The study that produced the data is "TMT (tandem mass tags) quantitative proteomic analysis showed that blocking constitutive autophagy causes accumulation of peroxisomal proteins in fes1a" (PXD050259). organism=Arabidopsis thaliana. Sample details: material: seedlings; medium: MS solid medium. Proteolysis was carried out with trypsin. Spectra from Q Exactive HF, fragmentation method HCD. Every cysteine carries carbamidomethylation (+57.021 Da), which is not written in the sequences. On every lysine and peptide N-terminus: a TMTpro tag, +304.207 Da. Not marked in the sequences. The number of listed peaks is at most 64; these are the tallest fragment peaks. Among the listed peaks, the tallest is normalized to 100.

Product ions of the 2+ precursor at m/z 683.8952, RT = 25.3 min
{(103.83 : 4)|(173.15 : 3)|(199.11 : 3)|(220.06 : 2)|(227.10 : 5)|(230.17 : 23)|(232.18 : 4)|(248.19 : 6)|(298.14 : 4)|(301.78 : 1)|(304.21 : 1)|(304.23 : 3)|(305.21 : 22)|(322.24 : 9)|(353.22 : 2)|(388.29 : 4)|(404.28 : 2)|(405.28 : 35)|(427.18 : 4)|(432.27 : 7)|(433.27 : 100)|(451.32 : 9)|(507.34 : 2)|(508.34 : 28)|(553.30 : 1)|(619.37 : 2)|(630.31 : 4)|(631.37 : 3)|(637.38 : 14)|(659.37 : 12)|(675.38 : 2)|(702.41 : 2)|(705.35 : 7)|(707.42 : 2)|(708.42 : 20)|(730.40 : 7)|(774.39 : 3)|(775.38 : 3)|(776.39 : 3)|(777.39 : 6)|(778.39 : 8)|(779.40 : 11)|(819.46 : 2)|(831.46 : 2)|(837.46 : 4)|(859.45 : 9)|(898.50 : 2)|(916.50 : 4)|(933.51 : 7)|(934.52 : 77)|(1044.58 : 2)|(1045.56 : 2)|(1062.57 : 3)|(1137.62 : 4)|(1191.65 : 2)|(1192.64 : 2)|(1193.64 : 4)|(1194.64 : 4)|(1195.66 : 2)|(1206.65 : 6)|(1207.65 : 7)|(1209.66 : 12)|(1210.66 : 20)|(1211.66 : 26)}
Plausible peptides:
1. QPEAEGK: 0.99
Modified residues: only the fixed ones
Chemical formula: C47[13C]14H101N11[15N]4O19
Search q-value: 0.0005
Precursor neutral mass: 1365.776 Da
Assignments:
| m/z | ion |
|---|---|
| 451.32 | y1 |
| 508.34 | y2 |
| 637.38 | y3 |
| 708.42 | y4 |
| 837.46 | y5 |
| 934.52 | y6 |
| 433.27 | b1 |
| 659.37 | b3 |
| 730.40 | b4 |
| 859.45 | b5 |
| 619.37 | y3-18 |
| 819.46 | y5-18 |
| 916.50 | y6-18 |
| 405.28 | a1 |
| 631.37 | a3 |
| 702.41 | a4 |
| 831.46 | a5 |
| 675.38 | prec-17(2+) |
| 199.11 | internal-PE-28 |
| 227.10 | internal-PE |
| 298.14 | internal-PEA |
| 427.18 | internal-PEAE |
| 305.21 | intact tag |